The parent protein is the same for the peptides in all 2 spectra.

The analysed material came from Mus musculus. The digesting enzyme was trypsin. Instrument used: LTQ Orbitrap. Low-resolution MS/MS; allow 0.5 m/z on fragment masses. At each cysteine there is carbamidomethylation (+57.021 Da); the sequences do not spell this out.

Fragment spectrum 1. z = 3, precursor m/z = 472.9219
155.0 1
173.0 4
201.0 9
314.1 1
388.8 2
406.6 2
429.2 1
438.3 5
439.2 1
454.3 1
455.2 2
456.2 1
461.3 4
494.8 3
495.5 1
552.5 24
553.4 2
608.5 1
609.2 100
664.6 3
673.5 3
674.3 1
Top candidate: AEIDLVCELAKR
Est. probability: 0.99
Identified fragments: 388.8: y6^2, 438.3: y7^2, 494.8: y8^2, 552.5: y9^2, 609.2: y10^2, 406.6: y10^3, 673.5: y11^2, 201.0: b2, 173.0: a2

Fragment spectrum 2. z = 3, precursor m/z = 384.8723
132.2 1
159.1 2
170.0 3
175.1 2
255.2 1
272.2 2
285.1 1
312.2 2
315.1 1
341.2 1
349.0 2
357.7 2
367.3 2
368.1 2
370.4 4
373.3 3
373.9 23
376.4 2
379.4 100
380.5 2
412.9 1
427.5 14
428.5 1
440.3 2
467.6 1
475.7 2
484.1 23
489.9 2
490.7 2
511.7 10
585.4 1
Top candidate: WLREQQHR
Est. probability: 0.99
Identified fragments: 312.2: y2, 440.3: y3, 427.5: y6^2, 484.1: y7^2, 272.2: a2

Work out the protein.
Monofunctional C1-tetrahydrofolate synthase, mitochondrial (Mthfd1l, Q3V3R1).

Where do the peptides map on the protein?
WLREQQHR (336-343), AEIDLVCELAKR (807-818).

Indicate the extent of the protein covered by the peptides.
20 of 977 residues, which is 2%.